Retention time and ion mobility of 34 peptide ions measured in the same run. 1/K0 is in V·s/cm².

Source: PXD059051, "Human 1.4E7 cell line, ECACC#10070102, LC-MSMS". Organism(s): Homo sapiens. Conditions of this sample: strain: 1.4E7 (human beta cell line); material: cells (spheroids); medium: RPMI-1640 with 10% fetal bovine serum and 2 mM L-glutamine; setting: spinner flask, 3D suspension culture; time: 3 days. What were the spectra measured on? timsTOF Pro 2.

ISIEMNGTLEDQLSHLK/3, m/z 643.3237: 34.1 min, 1/K0 0.878
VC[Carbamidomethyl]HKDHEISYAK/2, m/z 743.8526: 5.0 min, 1/K0 0.998
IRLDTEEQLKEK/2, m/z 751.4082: 12.3 min, 1/K0 1.033
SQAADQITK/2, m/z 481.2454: 6.1 min, 1/K0 0.778
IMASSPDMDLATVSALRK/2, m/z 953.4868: 29.6 min, 1/K0 1.197
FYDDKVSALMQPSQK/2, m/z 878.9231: 23.8 min, 1/K0 1.119
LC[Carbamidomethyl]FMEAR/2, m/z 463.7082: 21.2 min, 1/K0 0.799
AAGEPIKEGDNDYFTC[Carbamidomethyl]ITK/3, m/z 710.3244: 23.8 min, 1/K0 0.873
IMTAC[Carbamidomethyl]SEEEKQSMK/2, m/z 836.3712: 8.6 min, 1/K0 1.075
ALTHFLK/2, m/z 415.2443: 14.4 min, 1/K0 0.771
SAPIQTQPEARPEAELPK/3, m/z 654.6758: 16.5 min, 1/K0 0.934
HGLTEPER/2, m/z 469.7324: 6.0 min, 1/K0 0.808
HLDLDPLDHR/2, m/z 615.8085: 21.4 min, 1/K0 0.940
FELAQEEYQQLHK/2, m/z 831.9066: 22.5 min, 1/K0 1.097
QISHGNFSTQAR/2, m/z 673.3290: 7.8 min, 1/K0 0.959
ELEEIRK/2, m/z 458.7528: 7.4 min, 1/K0 0.791
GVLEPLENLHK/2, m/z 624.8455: 24.9 min, 1/K0 0.932
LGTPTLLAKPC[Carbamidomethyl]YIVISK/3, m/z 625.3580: 31.7 min, 1/K0 0.811
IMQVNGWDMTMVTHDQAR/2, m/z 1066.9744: 31.2 min, 1/K0 1.237
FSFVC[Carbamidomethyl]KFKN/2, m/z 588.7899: 33.0 min, 1/K0 0.896
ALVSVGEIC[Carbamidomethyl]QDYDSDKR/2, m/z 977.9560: 25.0 min, 1/K0 1.209
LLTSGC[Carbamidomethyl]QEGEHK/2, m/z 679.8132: 6.6 min, 1/K0 0.965
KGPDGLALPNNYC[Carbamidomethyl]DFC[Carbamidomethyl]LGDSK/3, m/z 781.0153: 31.6 min, 1/K0 0.918
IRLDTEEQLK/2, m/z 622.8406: 15.0 min, 1/K0 0.943
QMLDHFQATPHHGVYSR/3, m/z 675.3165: 13.7 min, 1/K0 0.905
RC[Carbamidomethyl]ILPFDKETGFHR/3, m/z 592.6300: 19.3 min, 1/K0 0.850
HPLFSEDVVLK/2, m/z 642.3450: 25.8 min, 1/K0 0.957
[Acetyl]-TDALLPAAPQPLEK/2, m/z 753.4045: 35.1 min, 1/K0 1.039
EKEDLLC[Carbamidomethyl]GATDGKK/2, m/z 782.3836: 10.0 min, 1/K0 1.035
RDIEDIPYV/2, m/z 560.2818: 29.4 min, 1/K0 0.850
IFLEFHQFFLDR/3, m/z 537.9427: 39.2 min, 1/K0 0.791
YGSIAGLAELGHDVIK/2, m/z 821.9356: 33.8 min, 1/K0 1.173
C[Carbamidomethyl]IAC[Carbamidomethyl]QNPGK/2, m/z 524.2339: 6.1 min, 1/K0 0.821
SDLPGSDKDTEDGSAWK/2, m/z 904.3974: 14.3 min, 1/K0 1.071